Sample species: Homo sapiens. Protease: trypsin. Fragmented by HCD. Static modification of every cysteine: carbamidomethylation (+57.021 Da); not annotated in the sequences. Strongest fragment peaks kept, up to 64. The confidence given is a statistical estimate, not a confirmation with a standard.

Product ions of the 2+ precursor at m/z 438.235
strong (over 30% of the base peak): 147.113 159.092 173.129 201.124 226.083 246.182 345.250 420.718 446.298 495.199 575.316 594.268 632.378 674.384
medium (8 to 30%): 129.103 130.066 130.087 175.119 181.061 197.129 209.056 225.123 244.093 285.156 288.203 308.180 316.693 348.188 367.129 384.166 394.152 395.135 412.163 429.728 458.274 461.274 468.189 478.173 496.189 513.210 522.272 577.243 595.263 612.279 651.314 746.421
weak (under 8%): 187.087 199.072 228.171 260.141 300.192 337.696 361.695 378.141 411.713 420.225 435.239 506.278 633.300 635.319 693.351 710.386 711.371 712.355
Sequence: ENWTVVK [99%]
Modifications: none
Explained intensity: 55%
Cleavages seen: 6 of 6
Measured neutral mass: 874.455 Da
Peak annotations: y(1)-H2O = 129.103, y(1)-NH3 = 130.087, y(1) = 147.113, immonium W = 159.092, internal TV-CO = 173.129, internal TV = 201.124, b(2)-H2O = 226.083, y(2)-H2O = 228.171, b(2) = 244.093, y(2) = 246.182, internal TVV = 300.192, y(5)-NH3^2 = 308.180, y(5)^2 = 316.693, y(3) = 345.250, b(3)-H2O = 412.163, y(4) = 446.298, b(4)-H2O = 513.210, b(5)-H2O = 612.279, y(5) = 632.378, y(6) = 746.421